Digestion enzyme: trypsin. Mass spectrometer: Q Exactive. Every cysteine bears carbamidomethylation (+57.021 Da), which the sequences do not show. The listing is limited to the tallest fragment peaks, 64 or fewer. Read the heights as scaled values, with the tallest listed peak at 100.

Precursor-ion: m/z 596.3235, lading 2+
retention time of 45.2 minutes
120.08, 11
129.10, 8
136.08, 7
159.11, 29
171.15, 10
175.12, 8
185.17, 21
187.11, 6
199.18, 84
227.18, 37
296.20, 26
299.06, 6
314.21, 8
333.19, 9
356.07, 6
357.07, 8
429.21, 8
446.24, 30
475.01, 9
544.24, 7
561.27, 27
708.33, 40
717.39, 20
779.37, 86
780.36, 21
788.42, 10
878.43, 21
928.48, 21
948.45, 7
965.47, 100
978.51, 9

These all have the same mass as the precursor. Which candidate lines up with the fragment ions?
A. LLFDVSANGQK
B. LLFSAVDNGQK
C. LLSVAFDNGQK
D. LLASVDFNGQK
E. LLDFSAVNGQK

Selected: C, LLSVAFDNGQK. Matched b and y ions: 3 for A, 4 for B, 7 for C, 4 for D and 3 for E.

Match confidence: 99%
Peak assignments: y4 (446.24) | y6 +FD (708.33) | y7 +A (779.37) | y8 +V (878.43) | y9 +S (965.47) | b2 +LL (227.18) | b3 +S (314.21) | y1-H2O (129.10) | y4-NH3 (429.21) | y5-NH3 (544.24) | y9-NH3 (948.45) | b3-H2O (296.20) | a2 (199.18) | internal SV-CO (159.11) | internal SV (187.11) | imm F (120.08)